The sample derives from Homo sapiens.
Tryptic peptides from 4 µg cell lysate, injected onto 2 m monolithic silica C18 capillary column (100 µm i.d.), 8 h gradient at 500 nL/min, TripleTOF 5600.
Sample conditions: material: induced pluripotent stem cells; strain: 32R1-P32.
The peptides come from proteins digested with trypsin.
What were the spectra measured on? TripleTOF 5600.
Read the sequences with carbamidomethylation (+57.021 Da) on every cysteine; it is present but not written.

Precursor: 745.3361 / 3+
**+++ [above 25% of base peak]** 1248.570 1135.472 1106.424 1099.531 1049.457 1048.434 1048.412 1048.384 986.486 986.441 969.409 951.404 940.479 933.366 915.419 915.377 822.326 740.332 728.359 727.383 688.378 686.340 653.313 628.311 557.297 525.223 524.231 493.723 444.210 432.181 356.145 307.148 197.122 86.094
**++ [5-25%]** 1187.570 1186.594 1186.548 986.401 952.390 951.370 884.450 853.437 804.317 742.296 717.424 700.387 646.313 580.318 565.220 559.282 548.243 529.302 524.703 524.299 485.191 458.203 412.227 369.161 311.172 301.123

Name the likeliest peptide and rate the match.
1) KAEDIENDALSPEEQEECK: high, 99%

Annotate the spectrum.
mz,ion
307.148,y2
565.220,y4
822.326,y6
951.370,y7
1048.434,y8
1135.472,y9
444.210,b4
557.297,b5
686.340,b6
915.419,b8
458.203,b8++
986.441,b9
493.723,b9++
1099.531,b10
1186.548,b11
804.317,y6-H2O
933.366,y7-H2O
311.172,b3-H2O
969.409,b9-NH3
529.302,a5
356.145,int(PEE)
86.094,imm(L/I)

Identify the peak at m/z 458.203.
For m/z 458.203, the assignment is b8++: the first 8 residues (KAEDIEND), charge 2+.

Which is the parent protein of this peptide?
E3 SUMO-protein ligase RanBP2 (RANBP2, P49792), residues 690 to 708.

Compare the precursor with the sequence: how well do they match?
Using the theoretical m/z of 745.3304, one obtains an error of +7.7 ppm.

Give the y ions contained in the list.
y2, y4, y6, y7, y8 and y9.